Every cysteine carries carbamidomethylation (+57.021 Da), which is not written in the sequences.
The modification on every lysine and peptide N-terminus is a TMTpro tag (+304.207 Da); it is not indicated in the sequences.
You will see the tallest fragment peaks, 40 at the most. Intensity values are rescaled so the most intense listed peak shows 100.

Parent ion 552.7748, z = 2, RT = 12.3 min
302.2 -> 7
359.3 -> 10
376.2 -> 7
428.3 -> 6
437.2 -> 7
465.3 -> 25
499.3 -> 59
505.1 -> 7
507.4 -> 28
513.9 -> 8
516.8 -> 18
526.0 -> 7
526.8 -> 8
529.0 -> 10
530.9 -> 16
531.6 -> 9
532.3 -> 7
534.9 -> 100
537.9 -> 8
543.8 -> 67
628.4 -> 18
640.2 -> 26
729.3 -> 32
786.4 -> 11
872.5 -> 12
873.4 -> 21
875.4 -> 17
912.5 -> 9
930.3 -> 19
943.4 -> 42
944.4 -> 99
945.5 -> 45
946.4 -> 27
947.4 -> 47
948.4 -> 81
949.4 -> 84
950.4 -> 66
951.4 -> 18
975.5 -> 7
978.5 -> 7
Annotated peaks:
y3-NH3+: 302.2
y4+: 376.2
a1+: 437.2
b1+: 465.3
parent-H2O++: 543.8
b2+: 628.4
y6+: 640.2
b3+: 729.3
b4+: 786.4
b5+: 873.4
b6-H2O+: 912.5
b6+: 930.3
Call: CYTGSGR
Probability: 99%
Calculated mass: 1103.5354 Da
Share of listed intensity explained: 22%
Bond coverage: 6 of 6
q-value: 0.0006
Source protein: Protein furry homolog-like (FRYL, O94915)
Protein positions: 1177-1183
Species: Homo sapiens
Measured neutral mass: 1103.535 Da
Residues the ladder does not order: none

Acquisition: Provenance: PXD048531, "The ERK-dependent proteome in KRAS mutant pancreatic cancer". The sample was obtained from Homo sapiens. Conditions of this sample: material: cultured cells; health: pancreatic ductal adenocarcinoma (KRAS mutant); extract: total peptides (global proteome); multiplexed conditions: SCH772984 1 uM vs vehicle (DMSO), 1 h and 24 h; fraction: 15. Digestion protease: trypsin. MS instrument: Orbitrap Fusion Lumos | fragmentation: CID. MS2 resolution: low (0.5 m/z tolerance).